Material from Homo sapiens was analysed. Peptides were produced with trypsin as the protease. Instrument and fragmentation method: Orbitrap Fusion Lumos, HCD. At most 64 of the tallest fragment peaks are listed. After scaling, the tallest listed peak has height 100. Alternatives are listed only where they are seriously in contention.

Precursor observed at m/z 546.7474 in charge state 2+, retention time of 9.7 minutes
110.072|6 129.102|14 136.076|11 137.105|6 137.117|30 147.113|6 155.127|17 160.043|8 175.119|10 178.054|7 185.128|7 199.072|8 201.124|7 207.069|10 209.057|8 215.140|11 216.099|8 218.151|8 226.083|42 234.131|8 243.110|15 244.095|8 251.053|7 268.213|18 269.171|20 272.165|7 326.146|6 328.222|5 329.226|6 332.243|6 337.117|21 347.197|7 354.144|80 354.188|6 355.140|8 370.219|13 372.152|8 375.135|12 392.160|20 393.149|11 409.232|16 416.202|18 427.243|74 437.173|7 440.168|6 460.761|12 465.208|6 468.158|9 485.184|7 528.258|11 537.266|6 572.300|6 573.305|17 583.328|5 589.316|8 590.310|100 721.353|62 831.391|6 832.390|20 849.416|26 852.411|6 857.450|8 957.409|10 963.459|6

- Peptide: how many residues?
  9 amino acid residues.

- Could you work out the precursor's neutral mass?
  With 1.00728 as the proton mass, (m/z − 1.00728) × 2 = 1091.480 Da.

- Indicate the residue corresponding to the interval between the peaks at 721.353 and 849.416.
  Difference 128.063, in line with glutamine (Q) (residue mass 128.059).

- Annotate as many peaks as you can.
  Imm-Y: 136.08
y1-H2O: 137.12
y1: 155.13
a2: 216.10
b2-H2O: 226.08
int. NQ: 243.11
b2: 244.10
y2: 269.17
b3-H2O: 354.14
y3: 370.22
b3: 372.15
y4-H2O: 409.23
y7-H2O^2+: 416.20
y4: 427.24
b4-H2O: 485.18
y5-H2O: 572.30
y5: 590.31
y6: 721.35
y7-H2O: 831.39
y7-NH3: 832.39
y7: 849.42
y8: 963.46

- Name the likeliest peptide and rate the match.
  ENQMYGTNK[+8.0142] 0.99

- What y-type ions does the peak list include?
  y1, y2, y3, y4, y5, y6, y7 and y8.